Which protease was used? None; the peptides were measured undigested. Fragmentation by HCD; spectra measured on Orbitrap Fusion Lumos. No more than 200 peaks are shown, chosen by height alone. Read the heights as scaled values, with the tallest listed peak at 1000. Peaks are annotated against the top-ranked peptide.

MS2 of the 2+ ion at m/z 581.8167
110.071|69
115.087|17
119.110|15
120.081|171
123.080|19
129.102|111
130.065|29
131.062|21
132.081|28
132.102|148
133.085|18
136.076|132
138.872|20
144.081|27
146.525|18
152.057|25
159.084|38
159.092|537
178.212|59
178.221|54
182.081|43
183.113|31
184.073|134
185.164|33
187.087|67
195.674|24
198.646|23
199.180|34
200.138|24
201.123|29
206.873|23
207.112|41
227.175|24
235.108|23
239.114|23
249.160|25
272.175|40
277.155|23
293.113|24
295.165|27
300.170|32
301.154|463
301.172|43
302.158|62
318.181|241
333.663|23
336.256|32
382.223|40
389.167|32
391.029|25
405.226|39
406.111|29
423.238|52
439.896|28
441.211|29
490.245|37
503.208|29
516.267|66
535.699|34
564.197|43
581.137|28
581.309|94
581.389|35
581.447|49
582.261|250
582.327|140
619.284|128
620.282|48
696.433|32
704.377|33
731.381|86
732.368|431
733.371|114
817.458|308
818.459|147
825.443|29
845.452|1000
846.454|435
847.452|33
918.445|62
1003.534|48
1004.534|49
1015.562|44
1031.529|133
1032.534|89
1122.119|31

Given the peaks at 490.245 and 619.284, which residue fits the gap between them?
They sit 129.039 apart, and that matches glutamate (E) (residue mass 129.043).

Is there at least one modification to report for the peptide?
No, nothing to report.

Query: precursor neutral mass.
1161.619 Da, the result of (m/z minus 1.00728) times 2.

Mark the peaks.
- 132.102: y1
- 318.181: y2
- 1015.562: y8
- 490.245: b4
- 619.284: b5
- 732.368: b6
- 845.452: b7
- 1031.529: b8
- 516.267: b8(2+)
- 300.170: y2-H2O
- 704.377: a6
- 817.458: a7
- 1003.534: a8
- 199.180: internal II-CO
- 227.175: internal II
- 120.081: imm F
- 159.092: imm W
- 620.282: b5 iso1
- 733.371: b6 iso1
- 818.459: a7 iso1
- 846.454: b7 iso1
- 847.452: b7 iso2
- 1004.534: a8 iso1
- 1032.534: b8 iso1

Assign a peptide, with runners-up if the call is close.
FARDEIIWL - 0.99

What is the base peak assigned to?
mz=845.452; ion=b7; description=the first 7 residues (FARDEII), charge 1+

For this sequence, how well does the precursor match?
That is an error of +0.5 ppm, since the calculated m/z is 581.8164.